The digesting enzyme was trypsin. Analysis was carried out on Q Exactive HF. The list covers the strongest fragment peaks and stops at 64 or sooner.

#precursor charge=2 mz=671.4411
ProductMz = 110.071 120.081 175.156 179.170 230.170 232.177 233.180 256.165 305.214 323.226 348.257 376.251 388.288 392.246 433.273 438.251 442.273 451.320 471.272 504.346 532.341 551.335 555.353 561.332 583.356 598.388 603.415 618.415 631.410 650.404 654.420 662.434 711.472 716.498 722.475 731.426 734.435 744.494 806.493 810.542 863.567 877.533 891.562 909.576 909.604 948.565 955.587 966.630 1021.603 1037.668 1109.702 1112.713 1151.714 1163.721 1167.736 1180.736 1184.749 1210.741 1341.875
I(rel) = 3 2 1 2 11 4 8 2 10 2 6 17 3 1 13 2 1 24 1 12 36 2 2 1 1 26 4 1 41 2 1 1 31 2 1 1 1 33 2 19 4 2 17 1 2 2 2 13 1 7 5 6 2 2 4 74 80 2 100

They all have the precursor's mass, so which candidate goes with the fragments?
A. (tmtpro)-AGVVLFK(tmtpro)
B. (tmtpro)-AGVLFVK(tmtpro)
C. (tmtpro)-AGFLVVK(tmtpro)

(tmtpro)-AGVVLFK(tmtpro), labeled A.

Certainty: 99%
Ions assigned:
mz,ion
120.081,imm F
256.165,internal GVV
305.214,whole tag
348.257,a1
376.251,b1
433.273,b2
451.320,y1
504.346,a3
532.341,b3
598.388,y2
603.415,a4
631.410,b4
662.434,precursor-H2O++
711.472,y3
716.498,a5
744.494,b5
810.542,y4
863.567,a6
891.562,b6
909.604,y5
966.630,y6
1341.875,precursor